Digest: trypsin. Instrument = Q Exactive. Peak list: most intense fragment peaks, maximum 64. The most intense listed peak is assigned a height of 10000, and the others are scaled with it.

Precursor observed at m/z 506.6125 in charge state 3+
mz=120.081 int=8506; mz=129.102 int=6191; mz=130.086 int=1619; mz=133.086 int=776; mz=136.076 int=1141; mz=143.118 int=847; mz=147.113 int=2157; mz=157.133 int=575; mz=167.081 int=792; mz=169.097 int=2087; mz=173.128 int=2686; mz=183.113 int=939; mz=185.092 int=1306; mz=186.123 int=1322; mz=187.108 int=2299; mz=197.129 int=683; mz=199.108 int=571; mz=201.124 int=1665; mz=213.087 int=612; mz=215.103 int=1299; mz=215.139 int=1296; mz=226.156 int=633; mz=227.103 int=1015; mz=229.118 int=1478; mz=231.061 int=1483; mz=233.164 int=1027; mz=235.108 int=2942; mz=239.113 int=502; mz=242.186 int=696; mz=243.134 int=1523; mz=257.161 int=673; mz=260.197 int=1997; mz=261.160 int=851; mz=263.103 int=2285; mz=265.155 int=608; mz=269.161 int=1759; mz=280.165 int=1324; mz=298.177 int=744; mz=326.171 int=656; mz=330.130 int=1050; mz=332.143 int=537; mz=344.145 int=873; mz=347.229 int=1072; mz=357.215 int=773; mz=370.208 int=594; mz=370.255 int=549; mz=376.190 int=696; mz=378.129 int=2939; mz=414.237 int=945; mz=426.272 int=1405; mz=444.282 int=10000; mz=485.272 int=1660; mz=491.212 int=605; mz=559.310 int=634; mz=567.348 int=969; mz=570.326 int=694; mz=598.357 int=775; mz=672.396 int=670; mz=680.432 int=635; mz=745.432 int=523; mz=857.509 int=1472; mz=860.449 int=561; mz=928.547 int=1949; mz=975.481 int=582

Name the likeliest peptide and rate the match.
VDDFLAGKIDPSIK
Estimated confidence: very strong

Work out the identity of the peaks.
y4 = 444.28, imm F = 120.08, y1-H2O = 129.10, int DDF = 378.13, a2 = 187.11, y1 = 147.11, y2 = 260.20, y9 = 928.55, y1-NH3 = 130.09, y8 = 857.51, y4-H2O = 426.27, int PSI-H2O = 280.17, b2 = 215.10, y3 = 347.23, b3 = 330.13, int GKID = 414.24, int KID = 357.22, int PSI = 298.18, y2-H2O = 242.19, int DFL = 376.19, int AGK = 257.16, y6 = 672.40, int IDP = 326.17, y5 = 559.31, int DDFL = 491.21

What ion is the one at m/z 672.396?
The peak at m/z 672.396 comes from y6, that is, the last 6 residues (IDPSIK), charge 1+.

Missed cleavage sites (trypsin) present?
The enzyme failed to cut after K8, giving a count of 1.

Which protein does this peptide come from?
Protein disulfide-isomerase (Q00002, Alternaria alternata), residues 213 to 226 (not unique: other genes encoding it, 2).

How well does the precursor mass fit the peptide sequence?
The calculated m/z comes out at 506.6118, for an error of +1.3 ppm.